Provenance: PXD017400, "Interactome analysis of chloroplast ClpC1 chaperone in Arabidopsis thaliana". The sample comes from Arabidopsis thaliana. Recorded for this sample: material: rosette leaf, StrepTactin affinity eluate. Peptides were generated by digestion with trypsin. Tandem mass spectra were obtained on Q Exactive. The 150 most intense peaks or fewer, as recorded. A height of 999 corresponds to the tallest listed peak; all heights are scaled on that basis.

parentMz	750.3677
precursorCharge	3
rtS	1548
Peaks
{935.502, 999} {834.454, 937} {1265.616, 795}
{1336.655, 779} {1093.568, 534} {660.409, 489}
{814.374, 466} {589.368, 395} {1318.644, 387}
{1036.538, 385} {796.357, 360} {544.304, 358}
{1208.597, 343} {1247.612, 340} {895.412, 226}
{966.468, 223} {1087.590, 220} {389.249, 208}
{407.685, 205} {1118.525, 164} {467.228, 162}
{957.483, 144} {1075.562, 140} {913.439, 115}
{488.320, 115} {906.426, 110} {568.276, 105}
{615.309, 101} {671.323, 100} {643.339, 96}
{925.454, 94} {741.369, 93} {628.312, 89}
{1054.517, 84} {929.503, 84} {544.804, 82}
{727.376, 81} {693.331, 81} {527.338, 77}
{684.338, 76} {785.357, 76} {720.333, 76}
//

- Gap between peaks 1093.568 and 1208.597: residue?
  gap=115.029; residue=aspartate (D); residue mass=115.027

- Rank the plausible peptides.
  * QVANATNDVAGDGTTC(+71.04)ATVLTR | 90%

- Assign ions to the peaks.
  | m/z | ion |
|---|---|
| 389.25 | y3 |
| 467.23 | b5-NH3 |
| 488.32 | y4 |
| 568.28 | b6-NH3 |
| 589.37 | y5 |
| 660.41 | y6 |
| 796.36 | b8-H2O |
| 814.37 | b8 |
| 834.45 | y7 |
| 913.44 | b9 |
| 935.50 | y8 |
| 966.47 | b10-H2O |
| 1036.54 | y9 |
| 1075.56 | y10-H2O |
| 1093.57 | y10 |
| 1208.60 | y11 |
| 1247.61 | y12-H2O |
| 1265.62 | y12 |
| 1318.64 | y13-H2O |
| 1336.66 | y13 |

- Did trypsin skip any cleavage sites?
  None present.

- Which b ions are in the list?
  b8 and b9.

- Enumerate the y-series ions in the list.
  y3, y4, y5, y6, y7, y8, y9, y10, y11, y12 and y13.

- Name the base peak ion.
  The annotation at m/z 935.502 is y8, which stands for the last 8 residues (TCATVLTR), charge 1+.